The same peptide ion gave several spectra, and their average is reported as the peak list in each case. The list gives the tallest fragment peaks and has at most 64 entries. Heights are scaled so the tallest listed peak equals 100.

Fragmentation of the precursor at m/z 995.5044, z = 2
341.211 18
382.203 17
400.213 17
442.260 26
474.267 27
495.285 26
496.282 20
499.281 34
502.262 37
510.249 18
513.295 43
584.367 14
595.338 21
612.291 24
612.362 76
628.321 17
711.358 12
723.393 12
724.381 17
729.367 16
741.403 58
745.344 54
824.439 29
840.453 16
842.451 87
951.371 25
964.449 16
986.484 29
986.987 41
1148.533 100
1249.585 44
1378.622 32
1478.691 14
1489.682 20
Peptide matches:
1) INITAVETPSPDEIEAYK (90%)
Molecular formula: C88H140N20O32
Monoisotopic mass: 1988.9943 Da
Bond coverage: 8 of 17
Order not fixed by the main ion series: I1-I3, P9-S10, P11-I14, E15-K18
What each peak is:
341.211 18 b3
382.203 17 ?
400.213 17 internal-NITA
442.260 26 b4
474.267 27 ?
495.285 26 b5-H2O
496.282 20 ?
499.281 34 ?
502.262 37 ?
510.249 18 y4
513.295 43 b5
584.367 14 a6
595.338 21 b6-NH3
612.291 24 ?
612.362 76 b6
628.321 17 ?
711.358 12 ?
723.393 12 b7-H2O
724.381 17 b7-NH3
729.367 16 ?
741.403 58 b7
745.344 54 ?
824.439 29 b8-H2O
840.453 16 ?
842.451 87 b8
951.371 25 ?
964.449 16 y8
986.484 29 precursor-H2O++
986.987 41 precursor-H2O++ isotope
1148.533 100 y10
1249.585 44 y11
1378.622 32 y12
1478.691 14 ?
1489.682 20 ?

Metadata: The sample originates from Zea mays. The spectra were recorded with CID fragmentation.